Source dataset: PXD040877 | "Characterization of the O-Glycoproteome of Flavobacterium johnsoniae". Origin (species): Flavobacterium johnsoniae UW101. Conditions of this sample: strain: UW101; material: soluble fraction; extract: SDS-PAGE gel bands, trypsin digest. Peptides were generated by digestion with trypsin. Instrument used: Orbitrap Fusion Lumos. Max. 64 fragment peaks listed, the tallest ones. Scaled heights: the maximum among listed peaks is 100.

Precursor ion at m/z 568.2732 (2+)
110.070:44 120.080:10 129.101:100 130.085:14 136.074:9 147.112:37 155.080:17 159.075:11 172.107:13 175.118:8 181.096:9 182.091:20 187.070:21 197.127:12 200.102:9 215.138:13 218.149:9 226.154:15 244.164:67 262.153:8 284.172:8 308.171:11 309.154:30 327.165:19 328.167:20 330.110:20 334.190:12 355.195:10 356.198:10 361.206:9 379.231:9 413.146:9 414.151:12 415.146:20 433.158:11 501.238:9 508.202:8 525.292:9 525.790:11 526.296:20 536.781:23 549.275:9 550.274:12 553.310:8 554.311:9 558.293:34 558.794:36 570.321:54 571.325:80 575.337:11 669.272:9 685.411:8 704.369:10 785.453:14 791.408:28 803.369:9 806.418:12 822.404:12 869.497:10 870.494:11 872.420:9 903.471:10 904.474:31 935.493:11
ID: ADGTSETIE[Methyl]AK - 40%
Precursor neutral mass: 1134.532 Da
Peak identities: y1-H2O at 129.101, y1-NH3 at 130.085, y1 at 147.112, a2 at 159.075, b2 at 187.070, y2 at 218.149, y3 at 361.206, y5 at 575.337, y7 at 791.408